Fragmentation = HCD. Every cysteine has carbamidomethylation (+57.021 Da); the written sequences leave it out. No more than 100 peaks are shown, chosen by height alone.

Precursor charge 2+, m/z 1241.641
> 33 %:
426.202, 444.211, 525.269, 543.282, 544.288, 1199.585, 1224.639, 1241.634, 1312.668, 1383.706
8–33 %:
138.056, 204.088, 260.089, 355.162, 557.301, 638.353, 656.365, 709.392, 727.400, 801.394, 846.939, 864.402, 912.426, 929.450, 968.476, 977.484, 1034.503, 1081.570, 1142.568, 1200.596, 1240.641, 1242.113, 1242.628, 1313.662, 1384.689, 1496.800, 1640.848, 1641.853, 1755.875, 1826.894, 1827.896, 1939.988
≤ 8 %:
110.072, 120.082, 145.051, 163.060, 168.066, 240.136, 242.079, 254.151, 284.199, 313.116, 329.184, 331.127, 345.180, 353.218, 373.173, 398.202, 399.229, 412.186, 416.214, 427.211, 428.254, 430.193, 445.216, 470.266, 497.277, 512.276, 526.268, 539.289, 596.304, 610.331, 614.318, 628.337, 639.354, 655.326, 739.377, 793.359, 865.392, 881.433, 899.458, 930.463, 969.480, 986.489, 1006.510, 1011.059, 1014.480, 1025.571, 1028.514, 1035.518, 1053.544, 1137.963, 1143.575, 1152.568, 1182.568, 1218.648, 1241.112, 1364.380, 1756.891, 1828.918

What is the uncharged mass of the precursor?
In daltons, 2481.267, from (m/z − 1.00728) × 2.

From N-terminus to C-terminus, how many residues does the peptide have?
25 amino acid residues.

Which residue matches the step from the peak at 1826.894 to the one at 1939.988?
Delta = 113.094; match: leucine or isoleucine (L/I) (residue mass 113.084).

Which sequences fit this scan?
DGSIAVLADGSLAIGNVQEQHAGLF [99%]

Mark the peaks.
110.072 immonium H
120.082 immonium F
242.079 b3-H2O
260.089 b3
284.199 int. IAV
329.184 int. GSIA
331.127 int. ADGS
345.180 a4
355.162 b4-H2O
373.173 b4
399.229 int. VLAD
416.214 a5
426.202 b5-H2O
444.211 b5
445.216 b5 iso1
525.269 b6-H2O
526.268 b6-H2O iso1
543.282 b6
544.288 b6 iso1
638.353 b7-H2O
639.354 b7-H2O iso1
655.326 y6-NH3
656.365 b7
709.392 b8-H2O
727.400 b8
801.394 y7
881.433 b10-H2O
899.458 b10
912.426 y8-NH3
929.450 y8
968.476 b11-H2O
969.480 b11-H2O iso1
986.489 b11
1028.514 y9
1081.570 b12-H2O
1142.568 y10
1143.575 y10 iso1
1182.568 y11-NH3
1199.585 y11
1200.596 y11 iso1
1241.634 precursor 2+
1312.668 y12
1313.662 y12 iso1
1383.706 y13
1496.800 y14
1640.848 y16
1641.853 y16 iso1
1755.875 y17
1756.891 y17 iso1
1826.894 y18
1827.896 y18 iso1
1939.988 y19

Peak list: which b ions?
b3, b4, b5, b6, b7, b8, b10 and b11.

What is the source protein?
Amphoterin-induced protein 3 (AMIGO3, Q86WK7), residues 326 to 350.

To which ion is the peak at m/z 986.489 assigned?
The peak at m/z 986.489 comes from b11, that is, the first 11 residues (DGSIAVLADGS), charge 1+.

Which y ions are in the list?
y7, y8, y9, y10, y11, y12, y13, y14, y16, y17, y18 and y19.